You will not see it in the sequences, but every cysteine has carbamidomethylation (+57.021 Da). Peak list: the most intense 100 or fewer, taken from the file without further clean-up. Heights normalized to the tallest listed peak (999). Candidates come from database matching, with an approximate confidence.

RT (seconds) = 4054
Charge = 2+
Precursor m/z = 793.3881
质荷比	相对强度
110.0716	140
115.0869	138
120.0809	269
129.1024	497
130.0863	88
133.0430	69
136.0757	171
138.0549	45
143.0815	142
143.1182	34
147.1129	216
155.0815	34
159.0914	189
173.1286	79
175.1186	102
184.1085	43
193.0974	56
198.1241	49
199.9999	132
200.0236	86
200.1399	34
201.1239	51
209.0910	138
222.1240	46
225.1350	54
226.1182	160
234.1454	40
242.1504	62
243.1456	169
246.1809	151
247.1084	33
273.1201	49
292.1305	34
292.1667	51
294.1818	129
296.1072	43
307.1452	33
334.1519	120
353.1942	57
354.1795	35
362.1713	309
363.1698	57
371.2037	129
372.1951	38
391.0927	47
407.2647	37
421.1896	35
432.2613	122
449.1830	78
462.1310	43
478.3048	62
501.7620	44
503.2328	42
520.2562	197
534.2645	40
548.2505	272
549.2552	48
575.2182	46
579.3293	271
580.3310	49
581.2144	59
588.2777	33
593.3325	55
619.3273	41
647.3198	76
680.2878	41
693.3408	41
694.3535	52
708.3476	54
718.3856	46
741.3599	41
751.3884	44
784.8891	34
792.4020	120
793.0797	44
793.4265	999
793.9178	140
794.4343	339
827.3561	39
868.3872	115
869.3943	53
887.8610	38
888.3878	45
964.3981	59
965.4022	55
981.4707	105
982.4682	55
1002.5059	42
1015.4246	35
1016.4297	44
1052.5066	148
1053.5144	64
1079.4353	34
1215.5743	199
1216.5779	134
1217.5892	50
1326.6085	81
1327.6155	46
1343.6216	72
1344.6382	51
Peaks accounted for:
147.1129,y1 +K
294.1818,y2 +F
407.2647,y3 +L
478.3048,y4 +A
593.3325,y5 +D
708.3476,y6 +D
868.3872,y7 +C
981.4707,y8 +I
1052.5066,y9 +A
1215.5743,y10 +Y
1343.6216,y11 +Q
243.1456,b2 +NK
371.2037,b3 +Q
534.2645,b4 +Y
718.3856,b6 +AI
129.1024,y1-H2O
130.0863,y1-NH3
1326.6085,y11-NH3
225.1350,b2-H2O
226.1182,b2-NH3
353.1942,b3-H2O
354.1795,b3-NH3
588.2777,b5-NH3
391.0927,internal CDD
462.1310,internal CDDA
120.0809,imm. F
133.0430,imm. C(cam)
136.0757,imm. Y
869.3943,y7 isotope
982.4682,y8 isotope
1053.5144,y9 isotope
1216.5779,y10 isotope
1217.5892,y10 2nd isotope
1327.6155,y11-NH3 isotope
Hits: {"NKQYAICDDALFK": "99%"}
Error: +0.6 ppm | Intensity explained: 36% | Backbone bonds with an ion: 11 of 12 | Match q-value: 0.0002 | Source protein: DM2 domain-containing protein (GEV33_013592, A0A8J6GZV9) | Position in protein: 137-149 | Taxon: Tenebrio molitor

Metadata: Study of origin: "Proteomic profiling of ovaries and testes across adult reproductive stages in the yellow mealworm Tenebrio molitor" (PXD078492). The sample was taken from Tenebrio molitor. Sample conditions: material: ovary; time: 1 days post-eclosion. The digest was prepared with trypsin. MS2 spectra: HCD, acquired on Q Exactive HF.